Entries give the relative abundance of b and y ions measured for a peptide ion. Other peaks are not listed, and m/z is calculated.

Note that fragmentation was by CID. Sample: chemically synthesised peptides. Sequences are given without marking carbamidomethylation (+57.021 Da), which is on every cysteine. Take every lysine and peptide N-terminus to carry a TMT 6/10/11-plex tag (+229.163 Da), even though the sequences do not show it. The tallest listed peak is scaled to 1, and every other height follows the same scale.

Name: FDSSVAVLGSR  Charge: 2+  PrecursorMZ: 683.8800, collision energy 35
319.172,"0.040" (y3+)
377.239,"0.110" (b1+)
394.735,"0.030" (y8++)
432.257,"0.080" (y4+)
492.266,"0.950" (b2+)
531.325,"0.040" (y5+)
579.298,"0.070" (b3+)
602.362,"0.100" (y6+)
666.330,"0.210" (b4+)
701.430,"0.070" (y7+)
765.398,"0.180" (b5+)
788.462,"0.090" (y8+)
836.435,"0.370" (b6+)
875.495,"1.000" (y9+)
935.504,"0.430" (b7+)
990.521,"0.300" (y10+)
1048.588,"0.230" (b8+)
1105.609,"0.060" (b9+)
1192.641,"0.090" (b10+)

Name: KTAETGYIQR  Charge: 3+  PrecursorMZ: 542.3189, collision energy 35
175.119,"0.115" (y1+)
294.218,"0.096" (b1++)
303.178,"0.038" (y2+)
344.742,"0.135" (b2++)
380.260,"0.154" (b3++)
416.262,"0.038" (y3+)
444.781,"0.500" (b4++)
495.305,"0.154" (b5++)
523.816,"0.539" (b6++)
579.325,"0.038" (y4+)
587.428,"0.019" (b1+)
605.348,"1.000" (b7++)
636.346,"0.115" (y5+)
661.890,"0.442" (b8++)
725.919,"0.500" (b9++)
737.394,"0.327" (y6+)
866.437,"0.115" (y7+)
888.555,"0.019" (b4+)
937.474,"0.077" (y8+)
1038.521,"0.096" (y9+)
1046.625,"0.019" (b6+)
1209.688,"0.019" (b7+)

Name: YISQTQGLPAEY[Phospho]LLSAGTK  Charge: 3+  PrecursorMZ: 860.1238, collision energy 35
267.676,"0.015" (y3++)
303.195,"0.015" (y4++)
376.276,"0.765" (y1+)
393.234,"0.044" (b1+)
403.253,"0.044" (y6++)
459.795,"0.059" (y7++)
477.323,"0.279" (y2+)
506.318,"0.176" (b2+)
534.345,"0.882" (y3+)
581.310,"0.044" (y8++)
593.350,"0.073" (b3+)
605.382,"0.323" (y4+)
645.831,"0.118" (y9++)
681.349,"0.103" (y10++)
692.414,"0.412" (y5+)
721.408,"0.471" (b4+)
729.876,"0.735" (y11++)
786.418,"0.338" (y12++)
805.498,"0.221" (y6+)
814.929,"0.265" (y13++)
822.456,"0.471" (b5+)
878.958,"0.088" (y14++)
918.582,"0.235" (y7+)
929.482,"0.088" (y15++)
950.514,"0.309" (b6+)
993.511,"0.073" (y16++)
1007.536,"0.132" (b7+)
1037.027,"0.059" (y17++)
1093.569,"0.162" (y18++)
1120.620,"1.000" (b8+)
1161.612,"0.191" (y8+)
1217.673,"0.132" (b9+)
1290.654,"0.015" (y9+)
1361.692,"0.029" (y10+)
1417.752,"0.029" (b11+)
1660.782,"0.029" (b12+)
1773.866,"0.015" (b13+)